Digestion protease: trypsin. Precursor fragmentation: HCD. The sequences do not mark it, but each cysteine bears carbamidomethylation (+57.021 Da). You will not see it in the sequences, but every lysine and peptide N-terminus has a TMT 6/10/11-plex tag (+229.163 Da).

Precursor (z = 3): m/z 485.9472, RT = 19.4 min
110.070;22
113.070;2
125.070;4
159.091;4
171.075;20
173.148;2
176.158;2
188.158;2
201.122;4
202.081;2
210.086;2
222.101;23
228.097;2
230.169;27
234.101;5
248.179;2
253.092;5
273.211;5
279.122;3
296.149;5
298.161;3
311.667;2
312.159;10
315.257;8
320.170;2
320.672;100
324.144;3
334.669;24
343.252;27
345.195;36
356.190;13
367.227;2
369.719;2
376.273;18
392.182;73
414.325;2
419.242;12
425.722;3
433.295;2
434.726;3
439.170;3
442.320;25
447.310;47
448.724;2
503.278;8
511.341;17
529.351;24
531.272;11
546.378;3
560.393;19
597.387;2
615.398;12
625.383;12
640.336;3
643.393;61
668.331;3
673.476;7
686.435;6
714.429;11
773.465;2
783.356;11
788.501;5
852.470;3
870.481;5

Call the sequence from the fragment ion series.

Precursor m/z 485.9472, charge 3+, neutral mass 1454.820 Da.

We read the y series from the C-terminus, starting from water plus a proton (19.018):
y1 376.273: +357.255 = K(+229.16)
y2 447.310: +71.037 = A
y3 560.393: +113.083 = L/I
y4 673.476: +113.083 = L/I
y5 788.501: +115.025 = D
Last y ion to whole peptide (MH+): 667.33 = a stretch that the mass alone does not identify

b ions in order from the N-terminus, measured from a proton (1.007):
b1 345.195: +344.188 = D with the terminal +229.16
b2 531.272: +186.077 = W
b3 668.331: +137.059 = H
b4 783.356: +115.025 = D

Matched peptide: DWHDLIAK. Calculated mass: 1454.829 Da. The steps do not tell L from I, so the letters chosen there are not shown by the ladders.

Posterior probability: 0.99
Annotation:
  110.070 Imm-H
  159.091 Imm-W
  230.169 tag ion
  334.669 b3++
  345.195 b1
  376.273 y1
  392.182 b4++
  439.170 internal WHD
  447.310 y2
  448.724 b5++
  503.278 a2
  531.272 b2
  560.393 y3
  640.336 a3
  668.331 b3
  673.476 y4
  783.356 b4
  788.501 y5